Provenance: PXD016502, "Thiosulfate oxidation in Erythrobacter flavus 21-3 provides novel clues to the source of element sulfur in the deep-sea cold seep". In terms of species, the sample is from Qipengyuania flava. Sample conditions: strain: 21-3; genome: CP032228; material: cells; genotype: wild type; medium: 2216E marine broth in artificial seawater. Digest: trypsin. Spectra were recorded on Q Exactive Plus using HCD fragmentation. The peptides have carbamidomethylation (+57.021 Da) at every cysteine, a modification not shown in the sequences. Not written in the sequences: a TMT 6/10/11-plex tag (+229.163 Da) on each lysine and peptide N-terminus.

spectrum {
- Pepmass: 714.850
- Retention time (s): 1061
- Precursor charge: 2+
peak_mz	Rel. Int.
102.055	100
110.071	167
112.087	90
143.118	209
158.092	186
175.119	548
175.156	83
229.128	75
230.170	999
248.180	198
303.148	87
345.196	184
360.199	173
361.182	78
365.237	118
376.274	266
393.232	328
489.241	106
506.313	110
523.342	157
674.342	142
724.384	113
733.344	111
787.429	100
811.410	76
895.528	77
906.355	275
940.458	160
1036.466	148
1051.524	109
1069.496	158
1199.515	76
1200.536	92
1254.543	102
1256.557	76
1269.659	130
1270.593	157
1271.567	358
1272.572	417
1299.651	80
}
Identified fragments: [(175.12, "y1 +R"), (360.20, "y3 +NA"), (489.24, "y4 +E"), (1036.47, "y8"), (393.23, "b1 +Y"), (506.31, "b2 +I"), (724.38, "b3 +W[Dioxidation]"), (811.41, "b4 +S"), (940.46, "b5 +E"), (1069.50, "b6 +E"), (158.09, "y1-NH3"), (229.13, "y2-NH3"), (906.36, "y7-NH3"), (365.24, "a1"), (102.06, "immonium E"), (112.09, "immonium R-NH3"), (230.17, "whole tag")]
Peptide matches:
#1 YIW[Dioxidation]SEENAR [90%]
Modifications: dioxidation on W3; Matched intensity: 52%; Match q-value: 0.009; Measured neutral mass: 1427.685 Da